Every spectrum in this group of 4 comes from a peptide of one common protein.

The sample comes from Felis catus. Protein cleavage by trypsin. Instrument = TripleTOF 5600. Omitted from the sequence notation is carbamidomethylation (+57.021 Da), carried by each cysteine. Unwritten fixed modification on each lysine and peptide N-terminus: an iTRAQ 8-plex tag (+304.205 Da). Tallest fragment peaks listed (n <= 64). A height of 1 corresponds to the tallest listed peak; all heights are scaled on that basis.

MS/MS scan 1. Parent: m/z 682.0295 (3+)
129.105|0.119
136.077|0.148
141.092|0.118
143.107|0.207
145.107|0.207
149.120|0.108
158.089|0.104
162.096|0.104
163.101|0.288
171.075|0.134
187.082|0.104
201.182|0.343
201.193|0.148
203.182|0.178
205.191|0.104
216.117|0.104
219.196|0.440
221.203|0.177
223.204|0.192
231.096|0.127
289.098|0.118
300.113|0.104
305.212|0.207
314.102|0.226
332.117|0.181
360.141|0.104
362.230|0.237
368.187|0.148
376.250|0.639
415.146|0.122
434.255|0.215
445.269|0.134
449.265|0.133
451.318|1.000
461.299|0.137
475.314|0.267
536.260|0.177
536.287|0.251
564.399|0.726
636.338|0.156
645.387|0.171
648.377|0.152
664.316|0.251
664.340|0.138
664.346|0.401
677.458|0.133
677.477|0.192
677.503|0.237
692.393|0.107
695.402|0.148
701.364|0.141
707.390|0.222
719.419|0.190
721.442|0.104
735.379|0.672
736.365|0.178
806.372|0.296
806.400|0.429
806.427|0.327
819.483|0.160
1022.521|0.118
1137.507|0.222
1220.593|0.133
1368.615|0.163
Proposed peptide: ACQAATDDTELLK (almost certain)
Peak assignments:
129.105|0.119 "unassigned"
136.077|0.148 "unassigned"
141.092|0.118 "unassigned"
143.107|0.207 "unassigned"
145.107|0.207 "unassigned"
149.120|0.108 "unassigned"
158.089|0.104 "unassigned"
162.096|0.104 "unassigned"
163.101|0.288 "unassigned"
171.075|0.134 "unassigned"
187.082|0.104 "unassigned"
201.182|0.343 "unassigned"
201.193|0.148 "unassigned"
203.182|0.178 "unassigned"
205.191|0.104 "unassigned"
216.117|0.104 "unassigned"
219.196|0.440 "unassigned"
221.203|0.177 "unassigned"
223.204|0.192 "unassigned"
231.096|0.127 "unassigned"
289.098|0.118 "unassigned"
300.113|0.104 "unassigned"
305.212|0.207 "cleaved tag"
314.102|0.226 "unassigned"
332.117|0.181 "unassigned"
360.141|0.104 "unassigned"
362.230|0.237 "unassigned"
368.187|0.148 "unassigned"
376.250|0.639 "b1"
415.146|0.122 "unassigned"
434.255|0.215 "unassigned"
445.269|0.134 "unassigned"
449.265|0.133 "unassigned"
451.318|1.000 "y1"
461.299|0.137 "unassigned"
475.314|0.267 "unassigned"
536.260|0.177 "unassigned"
536.287|0.251 "b2"
564.399|0.726 "y2"
636.338|0.156 "a3"
645.387|0.171 "unassigned"
648.377|0.152 "unassigned"
664.316|0.251 "unassigned"
664.340|0.138 "b3"
664.346|0.401 "unassigned"
677.458|0.133 "unassigned"
677.477|0.192 "y3"
677.503|0.237 "unassigned"
692.393|0.107 "unassigned"
695.402|0.148 "unassigned"
701.364|0.141 "unassigned"
707.390|0.222 "unassigned"
719.419|0.190 "unassigned"
721.442|0.104 "unassigned"
735.379|0.672 "b4"
736.365|0.178 "unassigned"
806.372|0.296 "unassigned"
806.400|0.429 "b5"
806.427|0.327 "unassigned"
819.483|0.160 "unassigned"
1022.521|0.118 "unassigned"
1137.507|0.222 "b8"
1220.593|0.133 "unassigned"
1368.615|0.163 "unassigned"

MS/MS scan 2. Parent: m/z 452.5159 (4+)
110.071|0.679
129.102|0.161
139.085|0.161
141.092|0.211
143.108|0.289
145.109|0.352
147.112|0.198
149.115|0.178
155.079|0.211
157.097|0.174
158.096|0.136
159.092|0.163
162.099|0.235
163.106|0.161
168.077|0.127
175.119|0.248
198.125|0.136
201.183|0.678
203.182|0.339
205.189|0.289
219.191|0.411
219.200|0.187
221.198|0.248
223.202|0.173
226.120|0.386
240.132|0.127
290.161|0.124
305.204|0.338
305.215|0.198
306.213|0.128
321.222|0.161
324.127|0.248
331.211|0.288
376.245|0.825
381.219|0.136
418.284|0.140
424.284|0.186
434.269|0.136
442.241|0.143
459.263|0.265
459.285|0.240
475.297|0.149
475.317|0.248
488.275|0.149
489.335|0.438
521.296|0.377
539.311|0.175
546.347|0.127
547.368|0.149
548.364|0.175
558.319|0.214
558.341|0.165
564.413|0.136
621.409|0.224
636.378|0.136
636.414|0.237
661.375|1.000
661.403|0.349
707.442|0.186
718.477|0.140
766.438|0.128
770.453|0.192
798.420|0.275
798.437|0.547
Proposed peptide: AVADHIPQLVQGVR (almost certain)
Peak assignments:
110.071|0.679 "immonium H"
129.102|0.161 "unassigned"
139.085|0.161 "unassigned"
141.092|0.211 "unassigned"
143.108|0.289 "unassigned"
145.109|0.352 "unassigned"
147.112|0.198 "unassigned"
149.115|0.178 "unassigned"
155.079|0.211 "unassigned"
157.097|0.174 "unassigned"
158.096|0.136 "unassigned"
159.092|0.163 "unassigned"
162.099|0.235 "unassigned"
163.106|0.161 "unassigned"
168.077|0.127 "unassigned"
175.119|0.248 "y1"
198.125|0.136 "unassigned"
201.183|0.678 "unassigned"
203.182|0.339 "unassigned"
205.189|0.289 "unassigned"
219.191|0.411 "unassigned"
219.200|0.187 "unassigned"
221.198|0.248 "unassigned"
223.202|0.173 "unassigned"
226.120|0.386 "unassigned"
240.132|0.127 "unassigned"
290.161|0.124 "unassigned"
305.204|0.338 "unassigned"
305.215|0.198 "unassigned"
306.213|0.128 "unassigned"
321.222|0.161 "unassigned"
324.127|0.248 "int(ADH)"
331.211|0.288 "y3"
376.245|0.825 "b1"
381.219|0.136 "unassigned"
418.284|0.140 "unassigned"
424.284|0.186 "unassigned"
434.269|0.136 "unassigned"
442.241|0.143 "y4-NH3"
459.263|0.265 "y4"
459.285|0.240 "unassigned"
475.297|0.149 "unassigned"
475.317|0.248 "b2"
488.275|0.149 "unassigned"
489.335|0.438 "unassigned"
521.296|0.377 "unassigned"
539.311|0.175 "unassigned"
546.347|0.127 "b3"
547.368|0.149 "unassigned"
548.364|0.175 "unassigned"
558.319|0.214 "unassigned"
558.341|0.165 "y5"
564.413|0.136 "unassigned"
621.409|0.224 "unassigned"
636.378|0.136 "unassigned"
636.414|0.237 "unassigned"
661.375|1.000 "b4"
661.403|0.349 "unassigned"
707.442|0.186 "unassigned"
718.477|0.140 "unassigned"
766.438|0.128 "unassigned"
770.453|0.192 "unassigned"
798.420|0.275 "unassigned"
798.437|0.547 "b5"

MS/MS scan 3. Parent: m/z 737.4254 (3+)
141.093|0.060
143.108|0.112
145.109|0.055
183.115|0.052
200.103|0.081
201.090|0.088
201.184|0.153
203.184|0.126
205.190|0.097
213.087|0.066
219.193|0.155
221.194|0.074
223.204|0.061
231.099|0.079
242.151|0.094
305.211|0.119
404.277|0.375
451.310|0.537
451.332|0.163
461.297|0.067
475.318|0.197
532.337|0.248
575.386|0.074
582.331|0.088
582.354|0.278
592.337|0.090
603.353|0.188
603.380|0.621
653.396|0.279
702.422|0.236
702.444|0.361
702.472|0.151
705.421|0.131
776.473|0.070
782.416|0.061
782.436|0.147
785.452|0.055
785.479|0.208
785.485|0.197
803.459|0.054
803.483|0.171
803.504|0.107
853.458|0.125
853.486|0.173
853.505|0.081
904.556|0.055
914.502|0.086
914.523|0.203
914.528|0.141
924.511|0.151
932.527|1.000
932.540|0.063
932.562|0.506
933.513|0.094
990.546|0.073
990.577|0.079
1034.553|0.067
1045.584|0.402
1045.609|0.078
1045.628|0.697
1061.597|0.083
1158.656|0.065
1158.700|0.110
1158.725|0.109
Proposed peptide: VAGAVTELIQAAEAMK (almost certain)
Peak assignments:
141.093|0.060 "unassigned"
143.108|0.112 "unassigned"
145.109|0.055 "unassigned"
183.115|0.052 "unassigned"
200.103|0.081 "int(QA)"
201.090|0.088 "unassigned"
201.184|0.153 "unassigned"
203.184|0.126 "unassigned"
205.190|0.097 "unassigned"
213.087|0.066 "int(TE-H2O)"
219.193|0.155 "unassigned"
221.194|0.074 "unassigned"
223.204|0.061 "unassigned"
231.099|0.079 "int(TE)"
242.151|0.094 "int(IQ)"
305.211|0.119 "cleaved tag"
404.277|0.375 "b1"
451.310|0.537 "y1"
451.332|0.163 "unassigned"
461.297|0.067 "unassigned"
475.318|0.197 "b2"
532.337|0.248 "b3"
575.386|0.074 "unassigned"
582.331|0.088 "unassigned"
582.354|0.278 "y2"
592.337|0.090 "unassigned"
603.353|0.188 "unassigned"
603.380|0.621 "b4"
653.396|0.279 "y3"
702.422|0.236 "unassigned"
702.444|0.361 "b5"
702.472|0.151 "unassigned"
705.421|0.131 "unassigned"
776.473|0.070 "unassigned"
782.416|0.061 "unassigned"
782.436|0.147 "y4"
785.452|0.055 "unassigned"
785.479|0.208 "unassigned"
785.485|0.197 "b6-H2O"
803.459|0.054 "unassigned"
803.483|0.171 "b6"
803.504|0.107 "unassigned"
853.458|0.125 "unassigned"
853.486|0.173 "y5"
853.505|0.081 "unassigned"
904.556|0.055 "unassigned"
914.502|0.086 "unassigned"
914.523|0.203 "b7-H2O"
914.528|0.141 "unassigned"
924.511|0.151 "y6"
932.527|1.000 "unassigned"
932.540|0.063 "b7"
932.562|0.506 "unassigned"
933.513|0.094 "unassigned"
990.546|0.073 "unassigned"
990.577|0.079 "unassigned"
1034.553|0.067 "y7-H2O"
1045.584|0.402 "unassigned"
1045.609|0.078 "unassigned"
1045.628|0.697 "b8"
1061.597|0.083 "unassigned"
1158.656|0.065 "unassigned"
1158.700|0.110 "b9"
1158.725|0.109 "unassigned"

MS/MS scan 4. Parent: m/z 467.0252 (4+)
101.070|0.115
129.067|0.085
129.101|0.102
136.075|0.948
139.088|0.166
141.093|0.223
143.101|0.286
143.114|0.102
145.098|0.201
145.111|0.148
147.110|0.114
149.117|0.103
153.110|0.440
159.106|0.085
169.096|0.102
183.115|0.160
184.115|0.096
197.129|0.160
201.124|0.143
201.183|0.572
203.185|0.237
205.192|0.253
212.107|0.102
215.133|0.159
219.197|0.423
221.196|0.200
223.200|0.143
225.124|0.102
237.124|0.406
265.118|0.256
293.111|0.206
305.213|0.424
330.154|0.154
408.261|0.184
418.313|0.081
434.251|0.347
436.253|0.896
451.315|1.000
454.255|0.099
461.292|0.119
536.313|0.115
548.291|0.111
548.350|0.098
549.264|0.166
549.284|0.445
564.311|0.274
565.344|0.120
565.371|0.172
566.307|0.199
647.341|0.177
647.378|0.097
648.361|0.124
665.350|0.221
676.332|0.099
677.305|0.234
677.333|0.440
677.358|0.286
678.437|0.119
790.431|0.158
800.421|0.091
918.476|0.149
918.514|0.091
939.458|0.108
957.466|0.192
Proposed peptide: EDQIQVIGNLK (almost certain)
Peak assignments:
101.070|0.115 "immonium Q"
129.067|0.085 "unassigned"
129.101|0.102 "unassigned"
136.075|0.948 "unassigned"
139.088|0.166 "unassigned"
141.093|0.223 "unassigned"
143.101|0.286 "unassigned"
143.114|0.102 "unassigned"
145.098|0.201 "unassigned"
145.111|0.148 "unassigned"
147.110|0.114 "unassigned"
149.117|0.103 "unassigned"
153.110|0.440 "unassigned"
159.106|0.085 "unassigned"
169.096|0.102 "unassigned"
183.115|0.160 "unassigned"
184.115|0.096 "unassigned"
197.129|0.160 "unassigned"
201.124|0.143 "unassigned"
201.183|0.572 "unassigned"
203.185|0.237 "unassigned"
205.192|0.253 "unassigned"
212.107|0.102 "unassigned"
215.133|0.159 "unassigned"
219.197|0.423 "unassigned"
221.196|0.200 "unassigned"
223.200|0.143 "unassigned"
225.124|0.102 "unassigned"
237.124|0.406 "unassigned"
265.118|0.256 "unassigned"
293.111|0.206 "unassigned"
305.213|0.424 "unassigned"
330.154|0.154 "unassigned"
408.261|0.184 "unassigned"
418.313|0.081 "unassigned"
434.251|0.347 "b1"
436.253|0.896 "unassigned"
451.315|1.000 "y1"
454.255|0.099 "unassigned"
461.292|0.119 "unassigned"
536.313|0.115 "unassigned"
548.291|0.111 "unassigned"
548.350|0.098 "unassigned"
549.264|0.166 "unassigned"
549.284|0.445 "b2"
564.311|0.274 "unassigned"
565.344|0.120 "unassigned"
565.371|0.172 "unassigned"
566.307|0.199 "unassigned"
647.341|0.177 "unassigned"
647.378|0.097 "unassigned"
648.361|0.124 "unassigned"
665.350|0.221 "unassigned"
676.332|0.099 "unassigned"
677.305|0.234 "unassigned"
677.333|0.440 "b3"
677.358|0.286 "unassigned"
678.437|0.119 "y3"
790.431|0.158 "b4"
800.421|0.091 "unassigned"
918.476|0.149 "b5"
918.514|0.091 "unassigned"
939.458|0.108 "unassigned"
957.466|0.192 "unassigned"

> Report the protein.
Talin 2 (TLN2, A0ABI7ZL41).